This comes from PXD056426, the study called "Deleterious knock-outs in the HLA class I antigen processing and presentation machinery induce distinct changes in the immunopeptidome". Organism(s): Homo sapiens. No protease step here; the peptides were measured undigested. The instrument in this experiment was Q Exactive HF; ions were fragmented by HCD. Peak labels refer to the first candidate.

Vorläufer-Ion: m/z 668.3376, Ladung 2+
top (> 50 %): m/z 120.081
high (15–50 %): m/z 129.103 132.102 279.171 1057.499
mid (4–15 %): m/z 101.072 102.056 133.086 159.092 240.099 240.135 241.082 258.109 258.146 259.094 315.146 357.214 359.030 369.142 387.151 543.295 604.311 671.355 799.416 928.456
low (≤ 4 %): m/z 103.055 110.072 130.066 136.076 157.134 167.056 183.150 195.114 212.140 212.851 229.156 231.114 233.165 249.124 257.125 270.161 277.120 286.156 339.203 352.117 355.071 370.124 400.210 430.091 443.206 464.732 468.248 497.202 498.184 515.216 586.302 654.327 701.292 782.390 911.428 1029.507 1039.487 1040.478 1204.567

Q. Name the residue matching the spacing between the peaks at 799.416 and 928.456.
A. Here the gap is 129.040, a match for glutamate (E) with its residue mass of 129.043.

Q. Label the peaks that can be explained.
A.
m/z 132.102: y1
m/z 279.171: y2
m/z 258.146: b2
m/z 357.214: b3
m/z 543.295: b4
m/z 671.355: b5
m/z 799.416: b6
m/z 400.210: b6++
m/z 928.456: b7
m/z 464.732: b7++
m/z 1057.499: b8
m/z 1204.567: b9
m/z 240.135: b2-H2O
m/z 339.203: b3-H2O
m/z 654.327: b5-NH3
m/z 782.390: b6-NH3
m/z 911.428: b7-NH3
m/z 1039.487: b8-H2O
m/z 1040.478: b8-NH3
m/z 1029.507: a8
m/z 240.099: internal QE-H2O
m/z 241.082: internal EE-H2O
m/z 249.124: internal EF-CO
m/z 257.125: internal QQ
m/z 258.109: internal QE
m/z 259.094: internal EE
m/z 277.120: internal EF
m/z 286.156: internal VW
m/z 315.146: internal WQ
m/z 369.142: internal QEE-H2O
m/z 387.151: internal QEE
m/z 443.206: internal WQQ
m/z 101.072: Imm-Q
m/z 102.056: Imm-E
m/z 120.081: Imm-F
m/z 159.092: Imm-W

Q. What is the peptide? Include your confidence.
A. KEVWQQEEFL (very high)

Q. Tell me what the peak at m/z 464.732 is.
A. m/z 464.732 corresponds to b7++, i.e. the first 7 residues (KEVWQQE), charge 2+.

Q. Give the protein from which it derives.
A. Kelch-like protein 23 (KLHL23, Q8NBE8), residues 167 to 176.